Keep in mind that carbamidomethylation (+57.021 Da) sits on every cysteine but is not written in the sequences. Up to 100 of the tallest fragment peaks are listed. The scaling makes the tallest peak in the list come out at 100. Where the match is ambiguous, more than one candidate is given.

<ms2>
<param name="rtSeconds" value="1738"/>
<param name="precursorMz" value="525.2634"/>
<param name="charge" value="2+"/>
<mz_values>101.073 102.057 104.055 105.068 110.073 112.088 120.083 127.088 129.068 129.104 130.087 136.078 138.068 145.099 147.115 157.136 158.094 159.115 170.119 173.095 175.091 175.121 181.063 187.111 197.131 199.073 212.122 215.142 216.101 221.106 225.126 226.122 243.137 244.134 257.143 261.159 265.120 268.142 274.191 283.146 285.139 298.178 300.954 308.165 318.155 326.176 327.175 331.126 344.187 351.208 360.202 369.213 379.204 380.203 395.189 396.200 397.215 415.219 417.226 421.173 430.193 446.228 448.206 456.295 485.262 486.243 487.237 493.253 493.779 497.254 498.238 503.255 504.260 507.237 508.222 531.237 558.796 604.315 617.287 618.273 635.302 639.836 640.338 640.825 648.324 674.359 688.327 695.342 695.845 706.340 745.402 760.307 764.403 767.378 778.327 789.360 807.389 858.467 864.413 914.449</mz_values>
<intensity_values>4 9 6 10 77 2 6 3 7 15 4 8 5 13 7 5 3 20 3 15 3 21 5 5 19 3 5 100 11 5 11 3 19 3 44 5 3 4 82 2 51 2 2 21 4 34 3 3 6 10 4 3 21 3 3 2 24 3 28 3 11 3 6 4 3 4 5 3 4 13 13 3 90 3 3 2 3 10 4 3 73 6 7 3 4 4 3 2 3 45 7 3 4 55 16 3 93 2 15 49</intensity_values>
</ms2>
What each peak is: {"215.142": "a2", "807.389": "y8", "504.260": "y5", "635.302": "y6", "706.340": "y7", "326.176": "b3-H2O", "417.226": "y4", "397.215": "b4-H2O", "175.121": "y1", "243.137": "b2", "173.095": "int TA", "145.099": "int TA-CO", "225.126": "b2-H2O", "102.057": "a1", "104.055": "imm(M)", "344.187": "b3", "487.237": "y5-NH3", "360.202": "y3", "318.155": "y6 2+", "101.073": "imm(Q)", "617.287": "y6-H2O", "158.094": "y1-NH3", "618.273": "y6-NH3", "688.327": "y7-H2O", "395.189": "y8-H2O 2+", "112.088": "imm(R-NH3)"}
Rank 1: EITAMSGGQR
Posterior probability: 0.99
Could also be: none
PTMs: none | Formula: C41H72N14O16S | Explained intensity: 45% | Cleavages seen: 7 of 9 | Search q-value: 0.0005 | Organism: Brochothrix thermosphacta | Neutral mass: 1048.512 Da
Another precursor seems to contribute: HFYTNDVR (2+), giving y2 274.191, b2 285.139, b3 448.206, y5 604.315, y6 767.378, b6 778.327, y7 914.449

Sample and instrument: Experimental condition: material: bacterial cells; medium: meat simulation medium; time: exponential growth phase. Enzyme used for proteolysis: trypsin. Peptides were fragmented with HCD and the spectra were recorded on Q Exactive HF-X.